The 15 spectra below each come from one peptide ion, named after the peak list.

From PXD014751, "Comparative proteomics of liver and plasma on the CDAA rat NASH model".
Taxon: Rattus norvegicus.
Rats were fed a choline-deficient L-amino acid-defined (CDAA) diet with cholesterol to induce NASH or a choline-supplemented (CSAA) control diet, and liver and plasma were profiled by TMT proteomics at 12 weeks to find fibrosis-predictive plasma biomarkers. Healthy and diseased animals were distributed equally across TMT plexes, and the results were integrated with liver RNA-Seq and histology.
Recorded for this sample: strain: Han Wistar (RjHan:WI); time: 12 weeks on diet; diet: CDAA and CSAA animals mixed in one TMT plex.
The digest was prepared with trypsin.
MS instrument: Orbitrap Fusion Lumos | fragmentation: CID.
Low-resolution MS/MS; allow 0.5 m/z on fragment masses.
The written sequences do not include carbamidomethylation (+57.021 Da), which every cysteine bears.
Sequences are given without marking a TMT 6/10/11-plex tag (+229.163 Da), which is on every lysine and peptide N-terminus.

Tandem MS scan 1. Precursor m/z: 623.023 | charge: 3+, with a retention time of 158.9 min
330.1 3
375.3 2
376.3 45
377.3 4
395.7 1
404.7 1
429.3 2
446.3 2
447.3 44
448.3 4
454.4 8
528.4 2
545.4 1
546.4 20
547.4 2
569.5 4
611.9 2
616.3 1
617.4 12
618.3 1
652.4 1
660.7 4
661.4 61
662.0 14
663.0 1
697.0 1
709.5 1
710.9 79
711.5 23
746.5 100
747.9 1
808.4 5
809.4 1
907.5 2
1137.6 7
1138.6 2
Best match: SQYTVVDDIAVAK (prob. 0.99)
Marked peaks: y_1 = 376.3 | y_1 M+1 = 377.3 | y_2-H2O = 429.3 | y_2 = 447.3 | y_2 M+1 = 448.3 | b_6++ = 454.4 | y_3-H2O = 528.4 | y_3 = 546.4 | y_3 M+1 = 547.4 | b_8++ = 569.5 | y_4 = 617.4 | y_4 M+1 = 618.3 | b_10++ = 661.4 | b_11++ = 710.9 | b_12++ = 746.5 | b_5 = 808.4 | b_5 M+1 = 809.4 | b_6 = 907.5 | b_8 = 1137.6 | b_8 M+1 = 1138.6

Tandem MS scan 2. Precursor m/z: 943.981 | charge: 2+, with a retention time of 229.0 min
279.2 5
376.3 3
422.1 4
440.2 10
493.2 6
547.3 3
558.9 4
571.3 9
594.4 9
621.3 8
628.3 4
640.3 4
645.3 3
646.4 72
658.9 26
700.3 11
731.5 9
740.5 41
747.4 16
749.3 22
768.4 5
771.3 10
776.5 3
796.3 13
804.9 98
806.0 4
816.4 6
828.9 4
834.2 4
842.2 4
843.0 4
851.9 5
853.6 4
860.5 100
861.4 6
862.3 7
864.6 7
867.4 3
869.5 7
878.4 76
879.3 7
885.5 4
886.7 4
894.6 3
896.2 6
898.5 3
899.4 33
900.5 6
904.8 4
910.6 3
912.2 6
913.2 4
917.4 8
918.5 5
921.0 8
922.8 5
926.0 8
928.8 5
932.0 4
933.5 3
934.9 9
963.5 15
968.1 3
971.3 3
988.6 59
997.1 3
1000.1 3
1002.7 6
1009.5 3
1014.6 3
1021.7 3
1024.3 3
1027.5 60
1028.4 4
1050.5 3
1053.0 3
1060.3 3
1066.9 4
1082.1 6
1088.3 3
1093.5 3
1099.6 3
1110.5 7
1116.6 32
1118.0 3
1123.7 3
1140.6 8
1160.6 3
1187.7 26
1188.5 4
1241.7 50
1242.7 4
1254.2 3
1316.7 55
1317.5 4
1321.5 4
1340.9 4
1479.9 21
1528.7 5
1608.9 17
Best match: ESTVTLQQAEYEFL (prob. 0.99)
Marked peaks: y_2 = 279.2 | b_3 = 547.3 | y_4 = 571.3 | b_4-H2O = 628.3 | b_4 = 646.4 | y_5 = 700.3 | b_5 = 747.4 | y_6 = 771.3 | b_6 = 860.5 | b_6 M+1 = 861.4 | y_7 = 899.4 | y_7 M+1 = 900.5 | prec-H2O++ = 934.9 | b_7 = 988.6 | y_8-H2O = 1009.5 | y_8 = 1027.5 | y_8 M+1 = 1028.4 | b_8-NH3 = 1099.6 | b_8 = 1116.6 | y_9 = 1140.6 | b_9 = 1187.7 | y_10 = 1241.7 | y_10 M+1 = 1242.7 | b_10 = 1316.7 | b_11 = 1479.9 | y_13 = 1528.7 | b_12 = 1608.9

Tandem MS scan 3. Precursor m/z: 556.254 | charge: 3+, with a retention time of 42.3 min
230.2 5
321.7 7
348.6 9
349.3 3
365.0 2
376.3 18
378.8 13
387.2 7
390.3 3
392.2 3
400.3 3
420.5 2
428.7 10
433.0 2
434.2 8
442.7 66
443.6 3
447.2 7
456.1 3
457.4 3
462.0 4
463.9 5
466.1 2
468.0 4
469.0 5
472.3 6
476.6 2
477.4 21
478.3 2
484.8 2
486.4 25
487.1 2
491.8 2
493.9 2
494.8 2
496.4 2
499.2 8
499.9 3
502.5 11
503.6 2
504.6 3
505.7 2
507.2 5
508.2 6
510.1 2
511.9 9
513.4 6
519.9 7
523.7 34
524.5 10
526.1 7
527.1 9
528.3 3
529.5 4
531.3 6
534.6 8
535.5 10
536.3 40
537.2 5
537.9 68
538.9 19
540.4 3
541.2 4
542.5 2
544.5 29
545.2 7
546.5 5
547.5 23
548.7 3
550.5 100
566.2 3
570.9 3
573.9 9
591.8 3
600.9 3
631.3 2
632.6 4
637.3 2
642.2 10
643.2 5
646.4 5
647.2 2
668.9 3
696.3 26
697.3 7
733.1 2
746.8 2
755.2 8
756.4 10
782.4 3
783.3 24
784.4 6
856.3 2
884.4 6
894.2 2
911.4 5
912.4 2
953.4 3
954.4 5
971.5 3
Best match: CHDNQSCCK (prob. 0.99)
Marked peaks: y_3++ = 348.6 | y_1 = 376.3 | b_4++ = 378.8 | b_5++ = 442.7 | b_6-H2O++ = 477.4 | b_6++ = 486.4 | a_2 = 499.2 | b_2 = 527.1 | y_2 = 536.3 | y_2 M+1 = 537.2 | prec-H2O+++ = 550.5 | b_3 = 642.2 | b_3 M+1 = 643.2 | y_3 = 696.3 | y_3 M+1 = 697.3 | b_4 = 756.4 | y_4 = 783.3 | y_4 M+1 = 784.4 | b_5 = 884.4 | y_5 = 911.4 | y_5 M+1 = 912.4

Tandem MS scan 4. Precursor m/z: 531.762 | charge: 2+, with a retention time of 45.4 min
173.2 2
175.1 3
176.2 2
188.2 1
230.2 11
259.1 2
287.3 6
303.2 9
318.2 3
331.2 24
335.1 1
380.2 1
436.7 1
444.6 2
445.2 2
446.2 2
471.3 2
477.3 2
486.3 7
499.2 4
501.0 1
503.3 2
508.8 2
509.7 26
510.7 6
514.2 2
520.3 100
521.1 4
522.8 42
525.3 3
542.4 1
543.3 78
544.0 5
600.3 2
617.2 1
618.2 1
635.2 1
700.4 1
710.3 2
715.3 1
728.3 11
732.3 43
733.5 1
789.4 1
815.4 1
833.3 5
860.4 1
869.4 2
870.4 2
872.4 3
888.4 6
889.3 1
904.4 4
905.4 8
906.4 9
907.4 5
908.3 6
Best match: TPDGQCR (prob. 0.99)
Marked peaks: y_1 = 175.1 | a_1 = 303.2 | b_1 = 331.2 | y_4-NH3 = 503.3 | y_4 = 520.3 | y_4 M+1 = 521.1 | prec-H2O++ = 522.8 | b_3-H2O = 525.3 | b_3 = 543.3 | b_4 = 600.3 | b_5 = 728.3 | y_6 = 732.3 | y_6 M+1 = 733.5 | b_6-H2O = 870.4 | b_6 = 888.4 | b_6 M+1 = 889.3

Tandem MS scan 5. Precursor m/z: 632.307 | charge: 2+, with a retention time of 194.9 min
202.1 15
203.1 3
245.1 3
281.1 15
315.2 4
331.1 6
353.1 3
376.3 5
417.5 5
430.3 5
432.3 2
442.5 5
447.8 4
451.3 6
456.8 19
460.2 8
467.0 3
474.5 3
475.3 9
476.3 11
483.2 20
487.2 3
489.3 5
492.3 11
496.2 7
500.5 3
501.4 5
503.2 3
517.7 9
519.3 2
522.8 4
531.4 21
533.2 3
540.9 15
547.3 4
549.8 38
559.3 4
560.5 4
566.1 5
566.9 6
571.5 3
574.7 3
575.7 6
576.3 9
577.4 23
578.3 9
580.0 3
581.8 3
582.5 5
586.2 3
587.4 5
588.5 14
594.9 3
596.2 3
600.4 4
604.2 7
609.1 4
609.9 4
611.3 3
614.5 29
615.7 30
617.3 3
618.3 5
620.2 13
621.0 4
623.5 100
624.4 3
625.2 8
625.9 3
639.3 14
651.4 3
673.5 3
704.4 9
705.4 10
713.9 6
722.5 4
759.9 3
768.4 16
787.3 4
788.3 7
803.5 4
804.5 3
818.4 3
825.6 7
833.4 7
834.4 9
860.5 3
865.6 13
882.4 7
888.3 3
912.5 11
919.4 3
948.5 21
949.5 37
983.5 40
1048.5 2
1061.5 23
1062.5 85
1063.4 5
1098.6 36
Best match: FVYEGSADF (prob. 0.99)
Marked peaks: y_2 = 281.1 | b_2 = 476.3 | y_5 = 496.2 | a_3 = 611.3 | prec-H2O++ = 623.5 | y_6 = 625.2 | b_3 = 639.3 | b_4 = 768.4 | y_7 = 788.3 | b_5 = 825.6 | b_6 = 912.5 | b_7 = 983.5 | b_8 = 1098.6

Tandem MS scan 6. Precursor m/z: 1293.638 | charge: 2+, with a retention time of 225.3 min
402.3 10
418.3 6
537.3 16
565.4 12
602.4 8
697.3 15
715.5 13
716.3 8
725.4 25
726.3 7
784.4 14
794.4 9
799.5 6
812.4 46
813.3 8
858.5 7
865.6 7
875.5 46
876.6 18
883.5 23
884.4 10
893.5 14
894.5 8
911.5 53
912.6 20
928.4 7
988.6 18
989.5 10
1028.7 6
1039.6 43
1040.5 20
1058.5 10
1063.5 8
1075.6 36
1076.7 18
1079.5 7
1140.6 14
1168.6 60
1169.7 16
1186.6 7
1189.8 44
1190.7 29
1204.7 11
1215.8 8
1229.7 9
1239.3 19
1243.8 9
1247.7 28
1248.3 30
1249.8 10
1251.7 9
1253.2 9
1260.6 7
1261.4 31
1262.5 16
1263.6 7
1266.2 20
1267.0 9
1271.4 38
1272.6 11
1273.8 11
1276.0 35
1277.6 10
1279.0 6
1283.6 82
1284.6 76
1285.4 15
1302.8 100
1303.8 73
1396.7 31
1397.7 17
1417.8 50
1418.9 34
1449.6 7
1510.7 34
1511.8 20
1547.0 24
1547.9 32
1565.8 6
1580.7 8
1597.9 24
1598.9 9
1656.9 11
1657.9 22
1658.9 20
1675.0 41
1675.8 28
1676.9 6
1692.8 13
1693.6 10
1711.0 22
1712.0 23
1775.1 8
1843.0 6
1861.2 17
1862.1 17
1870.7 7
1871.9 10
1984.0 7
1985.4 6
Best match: MGFCSVQEDINSLCLTVVQR via the M+1 peak (prob. 0.99)
Marked peaks: y_3 = 402.3 | b_2 = 418.3 | a_3 = 537.3 | b_3 = 565.4 | y_5 = 602.4 | y_6 = 715.5 | y_6 M+1 = 716.3 | b_4 = 725.4 | b_4 M+1 = 726.3 | a_5 = 784.4 | b_5-H2O = 794.4 | b_5 = 812.4 | b_5 M+1 = 813.3 | y_7-NH3 = 858.5 | y_7 = 875.5 | y_7 M+1 = 876.6 | a_6 = 883.5 | b_6-H2O = 893.5 | b_6-H2O M+1 = 894.5 | b_6 = 911.5 | b_6 M+1 = 912.6 | y_8 = 988.6 | y_8 M+1 = 989.5 | b_7 = 1039.6 | b_7 M+1 = 1040.5 | y_9-NH3 = 1058.5 | y_9 = 1075.6 | y_9 M+1 = 1076.7 | a_8 = 1140.6 | b_8 = 1168.6 | b_8 M+1 = 1169.7 | y_10 = 1189.8 | y_10 M+1 = 1190.7 | b_9 = 1283.6 | y_11 = 1302.8 | y_11 M+1 = 1303.8 | b_10 = 1396.7 | b_10 M+1 = 1397.7 | y_12 = 1417.8 | y_12 M+1 = 1418.9 | b_11 = 1510.7 | b_11 M+1 = 1511.8 | y_13 = 1547.0 | b_12-NH3 = 1580.7 | b_12 = 1597.9 | b_12 M+1 = 1598.9 | y_14-H2O = 1656.9 | y_14-NH3 = 1657.9 | y_14-NH3 M+1 = 1658.9 | y_14 = 1675.0 | y_14 M+1 = 1675.8 | b_13-H2O = 1692.8 | b_13-H2O M+1 = 1693.6 | b_13 = 1711.0 | b_13 M+1 = 1712.0 | b_15 = 1984.0

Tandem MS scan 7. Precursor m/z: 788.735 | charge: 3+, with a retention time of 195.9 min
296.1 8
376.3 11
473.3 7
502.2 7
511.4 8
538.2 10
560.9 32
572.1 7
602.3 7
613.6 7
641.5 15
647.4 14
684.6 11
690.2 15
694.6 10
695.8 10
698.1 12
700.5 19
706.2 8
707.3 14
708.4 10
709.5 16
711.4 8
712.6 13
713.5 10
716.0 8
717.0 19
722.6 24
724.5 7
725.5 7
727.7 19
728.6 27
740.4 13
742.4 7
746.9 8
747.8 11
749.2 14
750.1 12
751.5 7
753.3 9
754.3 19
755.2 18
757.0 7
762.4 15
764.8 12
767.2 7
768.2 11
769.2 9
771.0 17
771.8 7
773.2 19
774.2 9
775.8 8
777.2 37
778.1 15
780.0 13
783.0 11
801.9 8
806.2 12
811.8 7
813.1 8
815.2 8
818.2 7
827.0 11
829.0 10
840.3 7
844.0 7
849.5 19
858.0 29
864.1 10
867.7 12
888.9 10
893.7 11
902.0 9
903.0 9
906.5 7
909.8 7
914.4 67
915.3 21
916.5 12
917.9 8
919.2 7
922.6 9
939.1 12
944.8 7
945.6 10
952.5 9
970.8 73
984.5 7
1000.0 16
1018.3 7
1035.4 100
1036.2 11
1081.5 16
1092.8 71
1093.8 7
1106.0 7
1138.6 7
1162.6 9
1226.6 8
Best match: FETFPTSVSKDELENY (prob. 0.95)
Marked peaks: y_2 = 296.1 | y_4 = 538.2 | b_8-H2O++ = 560.9 | b_4 = 754.3 | y_12++ = 806.2 | b_11++ = 849.5 | b_12++ = 914.4 | b_6 = 952.5 | b_13++ = 970.8 | b_14++ = 1035.4 | b_8 = 1138.6 | y_8 = 1226.6

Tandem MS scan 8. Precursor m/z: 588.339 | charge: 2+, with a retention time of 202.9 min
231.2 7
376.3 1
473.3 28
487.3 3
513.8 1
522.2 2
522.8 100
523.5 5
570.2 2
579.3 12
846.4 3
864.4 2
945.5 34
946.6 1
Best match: ISSDVDVVL (prob. 0.85)
Marked peaks: y_2 = 231.2 | prec-H2O++ = 579.3 | b_6 = 846.4 | b_7 = 945.5 | b_7 M+1 = 946.6

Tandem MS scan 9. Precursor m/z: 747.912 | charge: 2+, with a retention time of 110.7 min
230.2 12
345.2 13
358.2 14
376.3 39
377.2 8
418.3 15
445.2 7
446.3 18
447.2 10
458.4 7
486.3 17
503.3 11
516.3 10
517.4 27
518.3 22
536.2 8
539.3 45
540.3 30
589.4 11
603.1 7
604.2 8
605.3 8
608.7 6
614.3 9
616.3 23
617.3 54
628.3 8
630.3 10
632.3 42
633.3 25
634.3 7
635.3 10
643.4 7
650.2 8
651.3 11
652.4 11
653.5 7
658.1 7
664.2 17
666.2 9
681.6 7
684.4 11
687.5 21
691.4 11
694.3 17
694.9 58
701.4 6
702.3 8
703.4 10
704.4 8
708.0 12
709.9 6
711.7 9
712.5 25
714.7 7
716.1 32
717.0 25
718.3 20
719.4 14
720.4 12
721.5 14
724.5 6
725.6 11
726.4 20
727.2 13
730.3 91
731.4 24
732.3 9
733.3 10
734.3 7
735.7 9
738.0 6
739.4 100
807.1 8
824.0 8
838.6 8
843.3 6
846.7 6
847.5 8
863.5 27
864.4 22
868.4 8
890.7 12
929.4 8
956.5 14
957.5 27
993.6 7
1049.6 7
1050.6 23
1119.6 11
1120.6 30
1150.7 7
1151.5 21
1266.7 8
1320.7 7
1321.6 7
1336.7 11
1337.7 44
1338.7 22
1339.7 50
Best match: DTGENPIYK (prob. 0.99)
Marked peaks: b_1 = 345.2 | y_1-H2O = 358.2 | y_1 = 376.3 | y_1 M+1 = 377.2 | a_2 = 418.3 | b_2 = 446.3 | b_3 = 503.3 | y_2 = 539.3 | b_4-H2O = 614.3 | b_4 = 632.3 | y_3-NH3 = 635.3 | b_6 = 843.3 | y_5 = 863.5 | b_7 = 956.5 | y_7 = 1049.6 | b_8 = 1119.6 | y_8 = 1150.7

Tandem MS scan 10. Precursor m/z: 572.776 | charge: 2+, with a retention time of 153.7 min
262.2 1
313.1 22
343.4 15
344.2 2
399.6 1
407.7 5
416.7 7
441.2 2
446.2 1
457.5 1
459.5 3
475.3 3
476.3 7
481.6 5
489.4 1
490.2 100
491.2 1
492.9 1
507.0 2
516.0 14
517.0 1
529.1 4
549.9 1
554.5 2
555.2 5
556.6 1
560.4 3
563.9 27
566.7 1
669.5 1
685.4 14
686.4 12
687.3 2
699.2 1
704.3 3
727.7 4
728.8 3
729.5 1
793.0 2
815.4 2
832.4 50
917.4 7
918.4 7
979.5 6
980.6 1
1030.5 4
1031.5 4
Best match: DTNGSQFF (prob. 0.99)
Marked peaks: y_2 = 313.1 | y_3 = 441.2 | b_3 = 560.4 | prec-H2O++ = 563.9 | b_5 = 704.3 | b_6 = 832.4 | b_7 = 979.5 | b_7 M+1 = 980.6

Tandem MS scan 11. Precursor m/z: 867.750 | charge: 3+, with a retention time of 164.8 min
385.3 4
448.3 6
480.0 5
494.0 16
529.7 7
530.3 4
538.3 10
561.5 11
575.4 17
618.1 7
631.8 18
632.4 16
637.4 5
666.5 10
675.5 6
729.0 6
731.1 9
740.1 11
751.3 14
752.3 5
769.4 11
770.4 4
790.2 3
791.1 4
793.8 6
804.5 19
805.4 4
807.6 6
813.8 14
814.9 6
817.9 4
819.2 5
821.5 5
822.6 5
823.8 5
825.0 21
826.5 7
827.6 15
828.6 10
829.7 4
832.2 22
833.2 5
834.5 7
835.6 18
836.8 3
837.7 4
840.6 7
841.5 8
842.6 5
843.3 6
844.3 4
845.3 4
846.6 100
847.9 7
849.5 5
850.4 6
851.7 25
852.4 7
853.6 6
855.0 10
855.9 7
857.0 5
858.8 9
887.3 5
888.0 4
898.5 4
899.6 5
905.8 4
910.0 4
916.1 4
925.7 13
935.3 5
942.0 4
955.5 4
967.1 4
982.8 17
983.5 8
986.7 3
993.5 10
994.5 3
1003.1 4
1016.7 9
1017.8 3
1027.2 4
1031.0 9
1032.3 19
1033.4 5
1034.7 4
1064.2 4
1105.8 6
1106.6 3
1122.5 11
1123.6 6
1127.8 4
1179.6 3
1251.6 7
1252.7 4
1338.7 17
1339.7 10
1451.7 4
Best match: TVMAHGCYLSEEELNVFSER via the M+1 peak (prob. 0.99)
Marked peaks: b_7++ = 494.0 | y_4 = 538.3 | b_8++ = 575.4 | b_9++ = 631.8 | b_4 = 632.4 | y_5 = 637.4 | b_10-H2O++ = 666.5 | b_11++ = 740.1 | y_6 = 751.3 | y_6 M+1 = 752.3 | b_5 = 769.4 | b_5 M+1 = 770.4 | b_12++ = 804.5 | b_6 = 826.5 | y_14++ = 888.0 | b_14++ = 925.7 | b_15++ = 982.8 | y_8 = 993.5 | y_8 M+1 = 994.5 | b_16++ = 1032.3 | y_9 = 1122.5 | y_9 M+1 = 1123.6 | y_10 = 1251.6 | y_10 M+1 = 1252.7 | y_11 = 1338.7 | y_11 M+1 = 1339.7 | y_12 = 1451.7

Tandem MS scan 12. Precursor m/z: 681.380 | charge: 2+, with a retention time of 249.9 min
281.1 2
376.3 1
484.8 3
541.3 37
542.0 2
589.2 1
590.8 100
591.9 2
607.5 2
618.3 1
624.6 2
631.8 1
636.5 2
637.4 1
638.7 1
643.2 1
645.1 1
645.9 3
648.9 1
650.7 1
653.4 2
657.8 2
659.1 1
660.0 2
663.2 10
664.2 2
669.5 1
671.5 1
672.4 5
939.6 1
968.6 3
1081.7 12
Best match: ITYVDFLVY (prob. 0.95)
Marked peaks: y_4 = 541.3 | prec-H2O++ = 672.4 | b_6 = 968.6 | b_7 = 1081.7

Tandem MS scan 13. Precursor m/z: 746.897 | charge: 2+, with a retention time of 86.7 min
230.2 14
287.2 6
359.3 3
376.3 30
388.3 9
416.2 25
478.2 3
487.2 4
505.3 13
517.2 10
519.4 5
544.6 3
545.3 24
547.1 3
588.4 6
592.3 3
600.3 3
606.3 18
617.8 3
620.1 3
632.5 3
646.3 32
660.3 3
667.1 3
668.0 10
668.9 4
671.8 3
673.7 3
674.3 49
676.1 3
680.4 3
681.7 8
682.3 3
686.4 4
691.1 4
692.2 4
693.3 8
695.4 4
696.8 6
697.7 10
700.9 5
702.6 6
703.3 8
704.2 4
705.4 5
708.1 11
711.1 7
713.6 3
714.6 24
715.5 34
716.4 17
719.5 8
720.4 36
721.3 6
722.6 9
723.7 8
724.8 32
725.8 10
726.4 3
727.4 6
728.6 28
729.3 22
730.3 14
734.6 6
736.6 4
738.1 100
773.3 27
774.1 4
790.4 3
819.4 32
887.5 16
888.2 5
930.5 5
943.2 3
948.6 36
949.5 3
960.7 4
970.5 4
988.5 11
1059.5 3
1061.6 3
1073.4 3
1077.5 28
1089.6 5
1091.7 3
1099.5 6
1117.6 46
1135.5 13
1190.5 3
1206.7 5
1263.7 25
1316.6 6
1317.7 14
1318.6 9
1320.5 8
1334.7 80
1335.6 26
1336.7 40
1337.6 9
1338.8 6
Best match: GEEEVNTEK (prob. 0.99)
Marked peaks: b_1 = 287.2 | y_1-NH3 = 359.3 | y_1 = 376.3 | a_2 = 388.3 | b_2 = 416.2 | y_2-H2O = 487.2 | y_2 = 505.3 | a_3 = 517.2 | b_3 = 545.3 | y_3-H2O = 588.4 | y_3 = 606.3 | b_4 = 674.3 | y_4-NH3 = 703.3 | y_4-NH3 M+1 = 704.2 | y_4 = 720.4 | y_4 M+1 = 721.3 | prec-H2O++ = 738.1 | b_5 = 773.3 | y_5 = 819.4 | b_6 = 887.5 | y_6-H2O = 930.5 | y_6 = 948.6 | y_6 M+1 = 949.5 | b_7-H2O = 970.5 | b_7 = 988.5 | y_7-H2O = 1059.5 | y_7 = 1077.5 | b_8-H2O = 1099.5 | b_8 = 1117.6 | y_8 = 1206.7

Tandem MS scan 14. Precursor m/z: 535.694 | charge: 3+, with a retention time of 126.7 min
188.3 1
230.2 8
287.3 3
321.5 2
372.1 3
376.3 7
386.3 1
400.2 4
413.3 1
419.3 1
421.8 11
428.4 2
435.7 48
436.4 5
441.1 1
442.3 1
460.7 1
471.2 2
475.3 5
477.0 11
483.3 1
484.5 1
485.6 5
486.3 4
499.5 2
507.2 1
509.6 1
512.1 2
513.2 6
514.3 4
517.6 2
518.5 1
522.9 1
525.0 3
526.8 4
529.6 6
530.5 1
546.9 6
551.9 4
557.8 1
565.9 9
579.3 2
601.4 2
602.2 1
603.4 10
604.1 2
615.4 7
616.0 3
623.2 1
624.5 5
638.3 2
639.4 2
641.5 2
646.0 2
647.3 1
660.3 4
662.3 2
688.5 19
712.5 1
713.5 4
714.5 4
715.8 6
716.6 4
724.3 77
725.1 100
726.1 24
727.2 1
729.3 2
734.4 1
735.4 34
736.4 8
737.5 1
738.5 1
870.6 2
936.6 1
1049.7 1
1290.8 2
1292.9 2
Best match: GILKPYVK (prob. 0.99)
Marked peaks: b_1 = 287.3 | a_2 = 372.1 | y_1 = 376.3 | b_2 = 400.2 | b_4++ = 435.7 | y_2 = 475.3 | b_3 = 513.2 | y_5++ = 546.9 | b_6++ = 565.9 | y_6++ = 603.4 | b_7++ = 615.4 | y_3 = 638.3 | y_7++ = 660.3 | y_4 = 735.4 | y_4 M+1 = 736.4

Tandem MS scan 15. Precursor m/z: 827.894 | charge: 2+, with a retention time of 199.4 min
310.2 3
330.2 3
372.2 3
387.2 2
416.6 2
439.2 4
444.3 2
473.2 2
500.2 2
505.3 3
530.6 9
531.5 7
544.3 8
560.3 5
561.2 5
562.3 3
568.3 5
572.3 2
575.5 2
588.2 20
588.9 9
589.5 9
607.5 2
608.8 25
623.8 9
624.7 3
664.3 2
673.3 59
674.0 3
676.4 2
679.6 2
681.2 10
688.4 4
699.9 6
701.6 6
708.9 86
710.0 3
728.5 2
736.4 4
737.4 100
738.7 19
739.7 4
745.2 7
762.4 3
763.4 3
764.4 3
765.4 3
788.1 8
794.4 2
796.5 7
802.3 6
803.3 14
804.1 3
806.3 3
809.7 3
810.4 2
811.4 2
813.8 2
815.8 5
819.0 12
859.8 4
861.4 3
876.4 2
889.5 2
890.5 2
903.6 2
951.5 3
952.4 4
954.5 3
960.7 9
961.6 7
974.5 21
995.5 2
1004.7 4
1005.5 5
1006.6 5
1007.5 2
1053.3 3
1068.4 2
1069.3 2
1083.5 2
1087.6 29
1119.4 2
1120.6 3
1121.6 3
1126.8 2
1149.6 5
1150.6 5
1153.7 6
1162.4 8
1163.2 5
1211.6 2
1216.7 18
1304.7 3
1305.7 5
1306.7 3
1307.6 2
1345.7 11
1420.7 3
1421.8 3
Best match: DVQECILEEAGY (prob. 0.90)
Marked peaks: y_3 = 310.2 | y_4 = 439.2 | b_2 = 444.3 | a_3 = 544.3 | y_5 = 568.3 | b_3 = 572.3 | y_6 = 681.2 | y_7 = 794.4 | prec-H2O++ = 819.0 | b_5 = 861.4 | y_8 = 954.5 | b_6 = 974.5 | y_9 = 1083.5 | b_7 = 1087.6 | y_10 = 1211.6 | b_8 = 1216.7 | b_9 = 1345.7